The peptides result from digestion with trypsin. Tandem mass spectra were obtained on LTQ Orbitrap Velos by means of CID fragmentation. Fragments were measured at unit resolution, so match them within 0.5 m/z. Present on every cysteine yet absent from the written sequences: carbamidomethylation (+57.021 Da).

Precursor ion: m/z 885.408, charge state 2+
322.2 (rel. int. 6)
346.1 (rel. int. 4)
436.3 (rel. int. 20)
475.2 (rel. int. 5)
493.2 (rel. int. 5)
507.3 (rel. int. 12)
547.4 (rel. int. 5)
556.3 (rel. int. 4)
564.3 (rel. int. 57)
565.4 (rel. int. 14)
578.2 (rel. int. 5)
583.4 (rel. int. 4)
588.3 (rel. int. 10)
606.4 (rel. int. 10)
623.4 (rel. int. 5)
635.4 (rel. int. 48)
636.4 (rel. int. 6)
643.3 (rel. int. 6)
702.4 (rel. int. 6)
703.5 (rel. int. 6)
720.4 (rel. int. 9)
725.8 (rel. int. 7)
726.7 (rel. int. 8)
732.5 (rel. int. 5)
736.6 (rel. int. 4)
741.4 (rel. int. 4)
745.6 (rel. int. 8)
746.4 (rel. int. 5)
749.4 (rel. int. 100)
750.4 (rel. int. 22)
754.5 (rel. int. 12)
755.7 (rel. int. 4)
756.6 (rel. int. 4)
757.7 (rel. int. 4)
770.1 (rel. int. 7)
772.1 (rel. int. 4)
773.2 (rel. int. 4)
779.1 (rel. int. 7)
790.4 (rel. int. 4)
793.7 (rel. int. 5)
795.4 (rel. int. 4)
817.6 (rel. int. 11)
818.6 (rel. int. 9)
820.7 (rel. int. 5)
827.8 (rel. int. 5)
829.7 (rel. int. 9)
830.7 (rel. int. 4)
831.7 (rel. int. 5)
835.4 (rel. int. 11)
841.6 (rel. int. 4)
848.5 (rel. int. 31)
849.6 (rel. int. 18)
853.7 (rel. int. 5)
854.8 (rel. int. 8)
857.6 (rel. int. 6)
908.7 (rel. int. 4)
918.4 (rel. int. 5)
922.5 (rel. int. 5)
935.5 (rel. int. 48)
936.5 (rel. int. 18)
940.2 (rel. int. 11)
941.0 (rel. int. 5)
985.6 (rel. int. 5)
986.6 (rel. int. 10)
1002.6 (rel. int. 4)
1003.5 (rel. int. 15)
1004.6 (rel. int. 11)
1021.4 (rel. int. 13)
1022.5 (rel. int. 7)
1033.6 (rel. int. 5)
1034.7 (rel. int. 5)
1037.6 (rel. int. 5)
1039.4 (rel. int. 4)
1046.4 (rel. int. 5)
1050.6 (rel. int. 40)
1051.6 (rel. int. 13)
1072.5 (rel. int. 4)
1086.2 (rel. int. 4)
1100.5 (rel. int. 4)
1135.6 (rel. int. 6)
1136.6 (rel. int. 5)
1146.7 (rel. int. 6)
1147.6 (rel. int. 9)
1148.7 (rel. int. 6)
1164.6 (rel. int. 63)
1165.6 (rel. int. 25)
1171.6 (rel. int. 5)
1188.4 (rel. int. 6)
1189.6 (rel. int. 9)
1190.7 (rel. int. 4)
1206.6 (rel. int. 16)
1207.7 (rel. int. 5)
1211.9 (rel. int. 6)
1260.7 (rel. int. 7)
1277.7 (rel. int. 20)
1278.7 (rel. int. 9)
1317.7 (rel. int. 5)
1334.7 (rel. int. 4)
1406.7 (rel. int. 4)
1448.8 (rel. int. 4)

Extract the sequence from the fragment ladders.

The precursor sits at m/z 885.408 with charge 2+, so the neutral mass is 1768.801 Da.

The y series goes from the C-terminus, and its starting value is water plus a proton (19.018):
y2 322.2: +303.2 = possibly F + R, or M(+15.99) + R
y3 436.3: +114.1 = N
y4 507.3: +71.0 = A
y5 564.3: +57.0 = G
y6 635.4: +71.1 = A
y7 749.4: +114.0 = N
y8 848.5: +99.1 = V
y9 935.5: +87.0 = S
y10 1050.6: +115.1 = D
y11 1164.6: +114.0 = N
y12 1277.7: +113.1 = L/I
y13 1406.7: +129.0 = E
MH+ minus the last y ion: 363.1 = a gap (residues unknown)

From the N-terminus, the b series, with one proton (1.007) as its origin:
b ion 493.2: +492.2 = a gap (residues unknown)
b ion 606.4: +113.2 = L/I
b ion 720.4: +114.0 = N
b ion 835.4: +115.0 = D
b ion 922.5: +87.1 = S
b ion 1021.4: +98.9 = V
b ion 1135.6: +114.2 = N
b ion 1206.6: +71.0 = A
b ion 1334.7: +128.1 = possibly K/Q, or A + G
b ion 1448.8: +114.1 = N
Gap between the last b ion and the whole peptide (MH+, less water): 303.0 = possibly F + R, or M(+15.99) + R

These singly charged ions give only part of the sequence: <gap 363.1>ELNDSVNAGAN<gap 303.2>. Leu and Ile weigh the same, so both are written L.

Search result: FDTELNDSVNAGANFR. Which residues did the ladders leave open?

The gap of 363.1 is FDT, calculated 363.143.
The gap of 303.2 is FR, calculated 303.170.
Total: 1768.802 Da calculated, 1768.801 Da from the precursor.

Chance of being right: 99%
Peak labels:
322.2 y2
346.1 b3-H2O
436.3 y3
475.2 b4-H2O
493.2 b4
507.3 y4
547.4 y5-NH3
564.3 y5
565.4 y5 iso1
578.2 a5
588.3 b5-H2O
606.4 b5
635.4 y6
636.4 y6 iso1
702.4 b6-H2O
720.4 b6
749.4 y7
750.4 y7 iso1
754.5 y14^2+
835.4 b7
848.5 y8
849.6 y8 iso1
918.4 y9-NH3
922.5 b8
935.5 y9
936.5 y9 iso1
1003.5 b9-H2O
1004.6 b9-H2O iso1
1021.4 b9
1022.5 b9 iso1
1050.6 y10
1051.6 y10 iso1
1135.6 b10
1136.6 b10 iso1
1146.7 y11-H2O
1147.6 y11-NH3
1148.7 y11-NH3 iso1
1164.6 y11
1165.6 y11 iso1
1189.6 b11-NH3
1190.7 b11-NH3 iso1
1206.6 b11
1207.7 b11 iso1
1260.7 y12-NH3
1277.7 y12
1278.7 y12 iso1
1334.7 b13
1406.7 y13
1448.8 b14